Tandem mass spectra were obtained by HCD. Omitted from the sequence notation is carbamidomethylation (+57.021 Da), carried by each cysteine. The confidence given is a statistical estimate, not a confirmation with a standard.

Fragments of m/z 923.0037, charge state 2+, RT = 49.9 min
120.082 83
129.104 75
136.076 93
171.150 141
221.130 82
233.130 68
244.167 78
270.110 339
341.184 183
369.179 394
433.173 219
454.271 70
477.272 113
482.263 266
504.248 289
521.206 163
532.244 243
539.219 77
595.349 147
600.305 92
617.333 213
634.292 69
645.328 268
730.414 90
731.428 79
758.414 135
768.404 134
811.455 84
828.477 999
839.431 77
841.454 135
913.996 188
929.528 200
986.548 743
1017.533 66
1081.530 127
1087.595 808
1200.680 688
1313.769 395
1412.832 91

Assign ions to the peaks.
- y7, 731.428
- y8 +P, 828.477
- y9 +T, 929.528
- y10 +G, 986.548
- y11 +T, 1087.595
- y12 +L, 1200.680
- y13 +I, 1313.769
- y14 +V, 1412.832
- b4, 433.173
- b5 +V, 532.244
- b6 +I, 645.328
- b7 +L, 758.414
- b10 +TGT, 1017.533
- y8-NH3, 811.455
- b8-H2O, 841.454
- a2, 233.130
- a5, 504.248
- a6, 617.333
- a7, 730.414
- parent-H2O²⁺, 913.996
- internal PGD, 270.110
- internal PGDV, 369.179
- internal PGDVI, 482.263
- internal PGDVIL, 595.349
- F immonium, 120.082
- Y immonium, 136.076

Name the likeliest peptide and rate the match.
1. YPGDVILTGTPPGVGVFR: firm